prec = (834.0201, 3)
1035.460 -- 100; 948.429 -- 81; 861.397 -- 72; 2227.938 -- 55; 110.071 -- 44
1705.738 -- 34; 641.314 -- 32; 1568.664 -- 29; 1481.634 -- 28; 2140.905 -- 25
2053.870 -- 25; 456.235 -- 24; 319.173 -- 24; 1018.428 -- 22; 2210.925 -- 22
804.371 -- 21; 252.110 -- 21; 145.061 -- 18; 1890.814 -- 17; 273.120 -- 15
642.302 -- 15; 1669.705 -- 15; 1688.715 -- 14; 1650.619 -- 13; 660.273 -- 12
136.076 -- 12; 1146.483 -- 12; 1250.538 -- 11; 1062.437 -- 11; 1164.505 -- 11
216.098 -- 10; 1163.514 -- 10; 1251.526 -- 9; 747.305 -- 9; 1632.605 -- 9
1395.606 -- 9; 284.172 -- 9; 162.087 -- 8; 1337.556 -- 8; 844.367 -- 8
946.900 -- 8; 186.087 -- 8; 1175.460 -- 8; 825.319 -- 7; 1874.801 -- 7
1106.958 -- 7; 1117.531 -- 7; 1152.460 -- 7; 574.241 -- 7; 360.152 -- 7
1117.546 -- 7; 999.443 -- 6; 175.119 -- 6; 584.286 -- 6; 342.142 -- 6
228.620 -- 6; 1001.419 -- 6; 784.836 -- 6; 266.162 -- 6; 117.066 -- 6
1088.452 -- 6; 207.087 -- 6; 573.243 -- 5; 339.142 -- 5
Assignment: SGQSSYGQHSSGSSQSSGYGQHGSR 0.99
Molecular formula: C98H146N36O42 | Mass error: -0.4 ppm | From protein: Filaggrin-2 (FLG2, Q5D862) | Taxon: Homo sapiens | Stretches of unproven order: S1-G2, G7-Q8, S11-S13, G23-S24
Assigned peaks: {"1035.460": "y10", "948.429": "y9", "861.397": "y8", "2227.938": "y22", "110.071": "imm. H", "1705.738": "y17", "641.314": "y6", "1568.664": "y16", "1481.634": "y15", "2140.905": "y21", "2053.870": "y20", "456.235": "y4", "319.173": "y3", "1018.428": "y10-NH3", "2210.925": "y22-NH3", "804.371": "y7", "145.061": "b2", "1890.814": "y19", "273.120": "b3", "1688.715": "y17-NH3", "660.273": "b14-H2O++", "136.076": "imm. Y", "1146.483": "y11-NH3", "1250.538": "y12", "1062.437": "y21-NH3++", "216.098": "internal-QS", "1163.514": "y11", "1337.556": "b14", "844.367": "y8-NH3", "186.087": "internal-GQ", "360.152": "b4", "175.119": "y1", "584.286": "y5", "342.142": "b4-H2O", "228.620": "y4++", "1001.419": "b10-H2O", "784.836": "y16++", "117.066": "a2", "1088.452": "b11-H2O", "573.243": "b12-H2O++"}

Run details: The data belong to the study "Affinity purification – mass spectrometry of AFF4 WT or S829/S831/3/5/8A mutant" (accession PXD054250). The sample material stems from Homo sapiens. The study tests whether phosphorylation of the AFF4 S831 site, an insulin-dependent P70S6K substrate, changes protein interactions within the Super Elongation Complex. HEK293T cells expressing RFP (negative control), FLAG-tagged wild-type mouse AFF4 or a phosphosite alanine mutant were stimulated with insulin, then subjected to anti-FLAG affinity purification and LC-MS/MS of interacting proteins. The peptides come from proteins digested with trypsin. Instrument = Orbitrap Fusion Lumos. Fragments with a clear isotope pattern were recalculated as singly charged ions.